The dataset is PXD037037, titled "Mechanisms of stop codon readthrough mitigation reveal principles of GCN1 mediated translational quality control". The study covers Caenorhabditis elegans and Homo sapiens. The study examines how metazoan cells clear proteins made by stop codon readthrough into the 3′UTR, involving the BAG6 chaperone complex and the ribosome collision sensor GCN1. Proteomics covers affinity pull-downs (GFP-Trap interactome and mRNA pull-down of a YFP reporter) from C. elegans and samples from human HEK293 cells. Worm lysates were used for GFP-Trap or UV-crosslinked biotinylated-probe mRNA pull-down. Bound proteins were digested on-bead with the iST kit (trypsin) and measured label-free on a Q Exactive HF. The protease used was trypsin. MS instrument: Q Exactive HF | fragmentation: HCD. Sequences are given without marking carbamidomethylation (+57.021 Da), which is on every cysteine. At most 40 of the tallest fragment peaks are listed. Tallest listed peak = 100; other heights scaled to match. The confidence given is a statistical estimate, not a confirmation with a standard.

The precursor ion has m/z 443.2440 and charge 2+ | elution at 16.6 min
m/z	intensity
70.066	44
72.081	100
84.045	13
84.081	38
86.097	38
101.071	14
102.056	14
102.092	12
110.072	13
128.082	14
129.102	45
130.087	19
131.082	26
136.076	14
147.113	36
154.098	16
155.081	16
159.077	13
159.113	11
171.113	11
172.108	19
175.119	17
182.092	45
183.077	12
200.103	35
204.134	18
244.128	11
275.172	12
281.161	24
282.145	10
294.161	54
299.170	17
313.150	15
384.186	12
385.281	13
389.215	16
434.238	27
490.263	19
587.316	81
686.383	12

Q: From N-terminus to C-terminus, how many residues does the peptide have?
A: 9 residues long.

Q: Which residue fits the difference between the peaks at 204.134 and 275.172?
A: The interval measures 71.038 and matches alanine (A), residue mass 71.037.

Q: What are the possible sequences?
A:
- QAVPTNAGK (high, 99%)

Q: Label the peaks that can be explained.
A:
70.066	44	P immonium
72.081	100	V immonium
84.045	13	Q-NH3 immonium
84.081	38	K-NH3 immonium
86.097	38	?
101.071	14	a1
102.056	14	?
102.092	12	?
110.072	13	?
128.082	14	?
129.102	45	y1-H2O
130.087	19	y1-NH3
131.082	26	?
136.076	14	?
147.113	36	y1
154.098	16	?
155.081	16	?
159.077	13	?
159.113	11	?
171.113	11	internal-AV
172.108	19	a2
175.119	17	?
182.092	45	b2-H2O
183.077	12	b2-NH3
200.103	35	b2
204.134	18	y2
244.128	11	?
275.172	12	y3
281.161	24	b3-H2O
282.145	10	b3-NH3
294.161	54	y6 2+
299.170	17	b3
313.150	15	internal-PTN
384.186	12	internal-PTNA
385.281	13	?
389.215	16	y4
434.238	27	p-H2O 2+
490.263	19	y5
587.316	81	y6
686.383	12	y7

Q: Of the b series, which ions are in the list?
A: b2 and b3.

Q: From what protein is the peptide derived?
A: KASH (Klarsicht/ANC-1/Syne Homology) Domain Protein (kdp-1, Q95PZ1, Caenorhabditis elegans), residues 22 to 30.

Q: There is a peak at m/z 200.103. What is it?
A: m/z: 200.103 | Ion: b2 | Description: the first 2 residues (QA), charge 1+

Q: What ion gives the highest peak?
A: m/z 72.081 = V immonium; the immonium ion of valine.